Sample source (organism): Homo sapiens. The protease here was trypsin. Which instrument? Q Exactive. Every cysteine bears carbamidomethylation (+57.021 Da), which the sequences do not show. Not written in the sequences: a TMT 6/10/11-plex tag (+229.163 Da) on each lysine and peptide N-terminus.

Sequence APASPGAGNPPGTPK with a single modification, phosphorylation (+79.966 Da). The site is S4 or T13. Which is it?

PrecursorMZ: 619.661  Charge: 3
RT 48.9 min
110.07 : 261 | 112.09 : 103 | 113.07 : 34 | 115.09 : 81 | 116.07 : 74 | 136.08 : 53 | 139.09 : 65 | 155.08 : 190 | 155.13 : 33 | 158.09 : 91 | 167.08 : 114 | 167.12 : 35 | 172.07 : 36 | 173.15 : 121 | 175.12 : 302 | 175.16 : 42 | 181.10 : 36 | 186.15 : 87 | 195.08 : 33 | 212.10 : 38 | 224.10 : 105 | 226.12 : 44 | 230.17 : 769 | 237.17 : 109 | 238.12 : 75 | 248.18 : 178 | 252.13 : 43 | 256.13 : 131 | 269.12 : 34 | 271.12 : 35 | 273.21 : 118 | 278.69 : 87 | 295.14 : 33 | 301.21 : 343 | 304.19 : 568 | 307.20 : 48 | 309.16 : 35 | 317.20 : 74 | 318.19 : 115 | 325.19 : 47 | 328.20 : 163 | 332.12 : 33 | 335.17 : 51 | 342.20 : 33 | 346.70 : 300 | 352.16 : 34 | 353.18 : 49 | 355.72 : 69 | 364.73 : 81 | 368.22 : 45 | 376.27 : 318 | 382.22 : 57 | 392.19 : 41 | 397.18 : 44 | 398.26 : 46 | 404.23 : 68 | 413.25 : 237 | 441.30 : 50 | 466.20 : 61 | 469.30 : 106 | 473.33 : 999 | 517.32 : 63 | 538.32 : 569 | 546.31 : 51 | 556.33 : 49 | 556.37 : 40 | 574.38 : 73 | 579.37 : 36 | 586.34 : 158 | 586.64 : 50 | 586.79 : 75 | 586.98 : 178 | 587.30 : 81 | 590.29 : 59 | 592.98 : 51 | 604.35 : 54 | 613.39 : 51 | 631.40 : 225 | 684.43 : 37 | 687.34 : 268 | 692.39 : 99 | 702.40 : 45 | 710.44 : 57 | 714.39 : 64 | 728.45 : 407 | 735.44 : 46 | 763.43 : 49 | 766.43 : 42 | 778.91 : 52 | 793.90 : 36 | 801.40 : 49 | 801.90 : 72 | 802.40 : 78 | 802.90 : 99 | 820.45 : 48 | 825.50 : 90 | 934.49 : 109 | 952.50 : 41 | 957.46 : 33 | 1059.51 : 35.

The modification must be on S4, not on T13, to fit y6++ at 413.25, y4+ at 631.40 and y5+ at 728.45. The modification is on S4: APAS[Phospho]PGAGNPPGTPK.

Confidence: almost certain, 99%
Fragment matches: y2+ = 473.33; whole tag = 230.17; b4-H3PO4+ = 538.32; y5+ = 728.45; b1+ = 301.21; y1+ = 376.27; y6++ = 413.25; y4+ = 631.40; internal PGT = 256.13; a1+ = 273.21; b9-H3PO4+ = 934.49; y2++ = 237.17; b3+ = 469.30; b6-H3PO4+ = 692.39; y6+ = 825.50; y3-H2O++ = 278.69; y5++ = 364.73; internal PGT-H2O = 238.12; y3+ = 574.38; y5-H2O++ = 355.72; y5-H2O+ = 710.44; y4-H2O+ = 613.39; a3+ = 441.30; internal PPGT = 353.18; b7-H3PO4+ = 763.43; y4-H2O++ = 307.20; b8-H3PO4+ = 820.45; b2+ = 398.26; internal PGAGN = 397.18; internal PGA = 226.12; internal PPG = 252.13; y3-H2O+ = 556.37; internal NPP = 309.16; internal GNP = 269.12